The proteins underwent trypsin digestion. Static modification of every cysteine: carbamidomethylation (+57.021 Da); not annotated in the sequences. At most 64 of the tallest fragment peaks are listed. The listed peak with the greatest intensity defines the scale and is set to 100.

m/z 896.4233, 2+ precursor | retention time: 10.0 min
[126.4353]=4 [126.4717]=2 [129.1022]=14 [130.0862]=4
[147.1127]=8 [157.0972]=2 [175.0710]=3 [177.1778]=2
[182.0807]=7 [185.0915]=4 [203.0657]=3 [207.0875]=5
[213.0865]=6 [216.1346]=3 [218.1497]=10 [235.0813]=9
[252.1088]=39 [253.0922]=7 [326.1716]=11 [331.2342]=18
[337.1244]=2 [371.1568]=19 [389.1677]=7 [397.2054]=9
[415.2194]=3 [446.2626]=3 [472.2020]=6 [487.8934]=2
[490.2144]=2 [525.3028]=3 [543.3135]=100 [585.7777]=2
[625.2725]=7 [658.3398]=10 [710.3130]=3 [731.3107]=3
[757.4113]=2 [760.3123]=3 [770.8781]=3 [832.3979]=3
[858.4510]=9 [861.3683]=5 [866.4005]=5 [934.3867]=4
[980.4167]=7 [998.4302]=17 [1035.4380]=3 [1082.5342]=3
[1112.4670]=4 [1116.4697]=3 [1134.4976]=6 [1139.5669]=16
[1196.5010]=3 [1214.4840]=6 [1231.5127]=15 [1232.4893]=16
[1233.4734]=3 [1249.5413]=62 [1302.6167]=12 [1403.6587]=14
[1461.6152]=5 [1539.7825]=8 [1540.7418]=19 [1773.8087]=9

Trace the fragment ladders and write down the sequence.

Taking the precursor at m/z 896.4233 with its charge of 2+, we get a neutral mass of 1790.832 Da.

y ladder, starting at 19.018 for water plus a proton, read from the C-terminus:
y1 147.1127: +128.0949 = K
y2 218.1497: +71.0370 = A
y3 331.2342: +113.0845 = L/I
y4 446.2626: +115.0284 = D
y5 543.3135: +97.0509 = P
y6 658.3398: +115.0263 = D
y7 757.4113: +99.0715 = V
y8 858.4510: +101.0397 = T
y10 1082.5342: +224.0832 = tentatively H + S, order unknown
y11 1139.5669: +57.0327 = G
y12 1302.6167: +163.0498 = Y
y13 1403.6587: +101.0420 = T
Final y -> MH+: 388.18 = an unassigned stretch

From the N-terminus, the b series, with one proton (1.007) as its origin:
b2 252.1088: +251.1015 = tentatively H + N, order unknown
b3 389.1677: +137.0589 = H
b4 490.2144: +101.0467 = T
b? 934.3867: +444.1723 = an unassigned stretch
b? 1035.4380: +101.0513 = T
b? 1134.4976: +99.0596 = V
b? 1249.5413: +115.0437 = D
b? 1461.6152: +212.0739 = tentatively D + P, order unknown
Interval from the last b ion to the full peptide (MH+ less H2O): 312.21 = possibly R + R

That gives (251.1015 Da)HTYG(224.0832 Da)TVDPDLAK; these steps do not settle the rest. L stands for leucine or isoleucine, which have the same mass.

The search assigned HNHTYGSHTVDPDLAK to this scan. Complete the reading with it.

251.1015: HN, 251.102 by calculation
224.0832: SH, 224.091 by calculation
Calculated mass 1790.834 Da; observed 1790.832 Da.

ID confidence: 99%
Explained peaks: 147.1127 is y(1), 218.1497 is y(2), 331.2342 is y(3), 446.2626 is y(4), 543.3135 is y(5), 658.3398 is y(6), 757.4113 is y(7), 858.4510 is y(8), 1082.5342 is y(10), 1139.5669 is y(11), 1302.6167 is y(12), 1403.6587 is y(13), 1540.7418 is y(14), 770.8781 is y(14)++, 252.1088 is b(2), 389.1677 is b(3), 490.2144 is b(4), 934.3867 is b(8), 1035.4380 is b(9), 1134.4976 is b(10), 1249.5413 is b(11), 625.2725 is b(11)++, 1461.6152 is b(13), 731.3107 is b(13)++, 129.1022 is y(1)-H2O, 130.0862 is y(1)-NH3, 525.3028 is y(5)-H2O, 235.0813 is b(2)-NH3, 371.1568 is b(3)-H2O, 472.2020 is b(4)-H2O, 1231.5127 is b(11)-H2O, 1232.4893 is b(11)-NH3, 185.0915 is int DP-CO, 213.0865 is int DP, 326.1716 is int PDL, 397.2054 is int PDLA